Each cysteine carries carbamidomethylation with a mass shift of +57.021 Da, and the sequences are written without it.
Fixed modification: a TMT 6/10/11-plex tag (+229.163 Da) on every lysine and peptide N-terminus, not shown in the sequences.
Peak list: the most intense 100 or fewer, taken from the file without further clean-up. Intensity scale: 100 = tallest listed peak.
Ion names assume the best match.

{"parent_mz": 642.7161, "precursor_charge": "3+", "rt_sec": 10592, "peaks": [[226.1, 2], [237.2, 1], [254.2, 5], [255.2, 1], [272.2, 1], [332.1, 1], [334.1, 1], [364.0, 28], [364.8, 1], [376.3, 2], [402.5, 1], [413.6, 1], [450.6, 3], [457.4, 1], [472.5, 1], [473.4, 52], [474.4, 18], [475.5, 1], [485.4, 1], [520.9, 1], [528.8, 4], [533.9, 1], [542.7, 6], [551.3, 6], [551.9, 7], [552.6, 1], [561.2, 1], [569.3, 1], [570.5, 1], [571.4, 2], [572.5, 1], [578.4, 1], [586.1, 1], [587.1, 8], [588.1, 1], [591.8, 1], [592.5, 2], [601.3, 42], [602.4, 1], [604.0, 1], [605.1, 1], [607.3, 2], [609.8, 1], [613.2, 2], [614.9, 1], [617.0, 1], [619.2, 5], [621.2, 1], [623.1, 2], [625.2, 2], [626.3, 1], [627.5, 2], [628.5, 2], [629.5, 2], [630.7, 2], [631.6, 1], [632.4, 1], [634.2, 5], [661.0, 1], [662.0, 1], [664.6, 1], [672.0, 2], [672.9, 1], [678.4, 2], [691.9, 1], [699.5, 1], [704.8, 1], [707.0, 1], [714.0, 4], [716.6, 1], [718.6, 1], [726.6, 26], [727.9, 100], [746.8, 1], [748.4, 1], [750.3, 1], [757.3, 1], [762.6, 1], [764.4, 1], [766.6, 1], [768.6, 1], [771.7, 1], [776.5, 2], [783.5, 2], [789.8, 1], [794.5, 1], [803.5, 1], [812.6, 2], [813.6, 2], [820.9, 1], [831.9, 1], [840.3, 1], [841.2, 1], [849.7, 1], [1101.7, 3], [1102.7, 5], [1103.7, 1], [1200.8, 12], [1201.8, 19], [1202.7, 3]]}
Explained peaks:
y(1) 376.3
y(2) 473.4
y(5) 726.6
y(5)^2+ 364.0
b(8) 1101.7
b(8)^2+ 551.3
b(9) 1200.8
b(9)^2+ 601.3
b(12)^2+ 727.9
y(2) 13C 474.4
Top candidate: ILNELSSDVPGVPK
Probability: 99%
Other candidates: n/a
Modified residues: only the fixed ones
Molecular formula: C81[13C]8H150N18[15N]2O26
Calculated mass: 1925.1239 Da
Mass error: +1.3 ppm
Share of listed intensity explained: 64%
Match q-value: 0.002
From protein: cAMP-responsive element modulator (CREM, Q03060)
Order taken from the database: I1-D8, P10-V12

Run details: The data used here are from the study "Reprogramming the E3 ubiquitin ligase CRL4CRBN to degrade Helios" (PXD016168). The sample comes from Homo sapiens. Experimental condition: run type: fraction series; strain: Jurkat; material: cells; health: T-cell acute lymphoblastic leukemia cell line; time: 4 hours; tmt channels: vehicle (DMSO) x3, ALV1 1 µM, ALV2 1 µM; fraction: 17. For digestion, trypsin was used. Fragmentation by CID; spectra measured on Orbitrap Fusion Lumos. Fragment masses are of low resolution, good to about 0.5 m/z.